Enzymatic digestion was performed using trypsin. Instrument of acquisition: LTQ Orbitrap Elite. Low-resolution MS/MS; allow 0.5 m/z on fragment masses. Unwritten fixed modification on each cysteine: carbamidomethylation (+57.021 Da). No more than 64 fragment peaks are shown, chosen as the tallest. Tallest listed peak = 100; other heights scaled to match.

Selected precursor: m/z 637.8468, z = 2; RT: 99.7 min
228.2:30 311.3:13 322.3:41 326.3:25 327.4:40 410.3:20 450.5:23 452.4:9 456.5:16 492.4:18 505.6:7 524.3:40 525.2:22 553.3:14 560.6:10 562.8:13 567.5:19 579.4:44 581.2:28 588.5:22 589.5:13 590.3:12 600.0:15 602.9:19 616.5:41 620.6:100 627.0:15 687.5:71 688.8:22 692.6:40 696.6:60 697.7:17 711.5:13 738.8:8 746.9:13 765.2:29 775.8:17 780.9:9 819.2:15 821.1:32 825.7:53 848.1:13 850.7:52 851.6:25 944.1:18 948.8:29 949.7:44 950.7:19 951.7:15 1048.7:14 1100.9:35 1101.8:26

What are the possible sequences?
[Carbamyl]-ALVQQLEQFR
Reliability: 85%
Next best: none of these (prob. 15%)

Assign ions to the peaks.
b2 228.2
y2 322.3
b3 327.4
y3 450.5
y4 579.4
y9++ 581.2
y5 692.6
b6 696.6
b6 isotope 697.7
b7 825.7
y7 948.8
b9 1100.9
b9 isotope 1101.8

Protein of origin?
Apolipoprotein A-IV (Apoa4, P06728), residues 317 to 326.

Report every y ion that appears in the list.
y2, y3, y4, y5, y7 and y9.